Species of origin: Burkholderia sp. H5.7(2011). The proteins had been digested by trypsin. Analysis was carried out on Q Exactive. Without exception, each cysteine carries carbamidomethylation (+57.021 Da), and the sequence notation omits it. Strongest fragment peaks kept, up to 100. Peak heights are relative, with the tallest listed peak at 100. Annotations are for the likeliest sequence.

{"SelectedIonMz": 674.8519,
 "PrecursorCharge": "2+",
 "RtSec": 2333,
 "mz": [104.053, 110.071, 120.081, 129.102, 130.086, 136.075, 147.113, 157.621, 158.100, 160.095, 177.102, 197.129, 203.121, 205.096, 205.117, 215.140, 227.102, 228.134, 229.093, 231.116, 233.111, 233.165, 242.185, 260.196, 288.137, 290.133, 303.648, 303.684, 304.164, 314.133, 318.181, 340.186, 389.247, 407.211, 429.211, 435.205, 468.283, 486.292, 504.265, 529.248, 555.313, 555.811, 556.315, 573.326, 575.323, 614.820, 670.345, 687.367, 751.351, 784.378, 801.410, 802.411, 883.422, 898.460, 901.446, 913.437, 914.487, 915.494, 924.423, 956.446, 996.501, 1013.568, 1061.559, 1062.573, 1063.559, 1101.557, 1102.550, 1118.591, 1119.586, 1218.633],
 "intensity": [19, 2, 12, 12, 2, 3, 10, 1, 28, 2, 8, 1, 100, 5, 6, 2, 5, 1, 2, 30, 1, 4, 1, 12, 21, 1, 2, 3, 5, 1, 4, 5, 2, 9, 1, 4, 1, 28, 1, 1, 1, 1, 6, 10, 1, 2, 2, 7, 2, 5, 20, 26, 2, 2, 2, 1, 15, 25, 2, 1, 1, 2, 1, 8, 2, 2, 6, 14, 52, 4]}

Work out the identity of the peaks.
y1 147.113, y2 260.196, y4 486.292, y5 573.326, y6 687.367, y7 801.410, y8 914.487, y9 1061.559, y10 1118.591, b2 231.116, b3 288.137, b4 435.205, y1-H2O 129.102, y1-NH3 130.086, y2-H2O 242.185, y4-H2O 468.283, y5-H2O 555.313, y6-NH3 670.345, y7-NH3 784.378, y10-NH3 1101.557, a2 203.121, a4 407.211, int GF-CO 177.102, int GF 205.096, int PE 227.102, int IN 228.134, int NN 229.093, int VGF 304.164, int SPE 314.133, int GFI 318.181, int PEL 340.186, int INNS 429.211, immonium M 104.053, immonium F 120.081

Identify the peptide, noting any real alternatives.
MVGFINNSPELK 99%

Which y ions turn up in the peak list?
y1, y2, y4, y5, y6, y7, y8, y9 and y10.

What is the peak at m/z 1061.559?
At m/z 1061.559 the ion is y9, which denotes the last 9 residues (FINNSPELK), charge 1+.

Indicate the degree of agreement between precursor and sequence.
Since the calculated m/z is 674.8501, the error works out to +2.6 ppm.

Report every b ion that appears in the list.
b2, b3 and b4.